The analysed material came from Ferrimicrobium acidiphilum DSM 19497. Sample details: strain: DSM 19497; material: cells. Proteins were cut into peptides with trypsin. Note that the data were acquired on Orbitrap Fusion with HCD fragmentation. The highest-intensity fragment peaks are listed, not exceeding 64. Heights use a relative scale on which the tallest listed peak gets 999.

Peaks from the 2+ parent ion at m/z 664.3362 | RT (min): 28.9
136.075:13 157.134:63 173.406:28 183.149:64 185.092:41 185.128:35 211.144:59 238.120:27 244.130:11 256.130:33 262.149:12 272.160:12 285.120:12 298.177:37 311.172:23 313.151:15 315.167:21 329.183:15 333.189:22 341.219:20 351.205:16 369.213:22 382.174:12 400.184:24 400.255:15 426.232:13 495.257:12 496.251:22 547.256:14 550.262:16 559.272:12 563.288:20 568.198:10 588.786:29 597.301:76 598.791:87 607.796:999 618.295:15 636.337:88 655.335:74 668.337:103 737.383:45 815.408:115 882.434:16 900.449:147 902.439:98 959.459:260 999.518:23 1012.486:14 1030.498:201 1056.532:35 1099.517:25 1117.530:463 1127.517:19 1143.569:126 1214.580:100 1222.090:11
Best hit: IPSAGSFATYASR (0.99)
Chemical formula: C59H90N16O19 | Precursor error: +0.8 ppm | Cleavages seen: 11 of 12 | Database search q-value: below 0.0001 | Protein's organism: Ferrimicrobium acidiphilum | Stretches of unproven order: S12-R13
Peak identities:
Imm-Y 136.075
a2 183.149
internal PS 185.092
b2 211.144
internal PSA-H2O 238.120
internal PSA 256.130
y2 262.149
b3 298.177
internal PSAG 313.151
y3 333.189
a4 341.219
b4-H2O 351.205
b4 369.213
internal PSAGS 400.184
b5 426.232
b6-H2O 495.257
y4 496.251
internal PSAGSF 547.256
y11-H2O²⁺ 550.262
y11²⁺ 559.272
y5 597.301
y12-H2O²⁺ 598.791
y12²⁺ 607.796
precursor-H2O²⁺ 655.335
y6 668.337
y7 815.408
y8 902.439
y9 959.459
y10-H2O 1012.486
y10 1030.498
y11-H2O 1099.517
y11 1117.530
y12 1214.580
Probable co-eluting peptide: AISGVYTPGSTFK (2+, m/z 664.35): b2 185.128, b3 272.160, b4 329.183, y6 636.337, y7 737.383, y8 900.449, y9 999.518, y10 1056.532, y11 1143.569